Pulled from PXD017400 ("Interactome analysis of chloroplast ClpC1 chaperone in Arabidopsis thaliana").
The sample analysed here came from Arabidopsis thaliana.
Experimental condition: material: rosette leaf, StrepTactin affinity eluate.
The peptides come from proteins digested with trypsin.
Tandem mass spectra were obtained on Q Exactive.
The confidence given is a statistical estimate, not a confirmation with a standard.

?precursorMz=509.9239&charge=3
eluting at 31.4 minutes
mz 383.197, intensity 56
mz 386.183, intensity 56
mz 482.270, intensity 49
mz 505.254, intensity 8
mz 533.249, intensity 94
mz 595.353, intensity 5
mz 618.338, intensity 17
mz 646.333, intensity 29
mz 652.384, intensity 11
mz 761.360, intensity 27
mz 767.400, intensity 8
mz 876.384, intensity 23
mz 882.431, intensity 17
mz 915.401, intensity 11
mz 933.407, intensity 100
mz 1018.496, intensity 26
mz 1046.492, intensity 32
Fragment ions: 383.197 y4, 482.270 y5 +V, 595.353 y6 +L, 652.384 y7 +G, 767.400 y8 +D, 882.431 y9 +D, 386.183 b4, 533.249 b5 +F, 646.333 b6 +I, 761.360 b7 +D, 876.384 b8 +D, 933.407 b9 +G, 1046.492 b10 +L, 915.401 b9-H2O, 505.254 a5, 618.338 a6, 1018.496 a10
Sequence: RGGDFIDDGLVGGIH 99%
Formula: C66H102N20O22
Mass error: +1.4 ppm
Matched intensity: 100%
Bonds covered: 8 of 14
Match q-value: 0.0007
Measured neutral mass: 1526.750 Da
Residues whose order the peaks leave open: R1-D4, G12-H15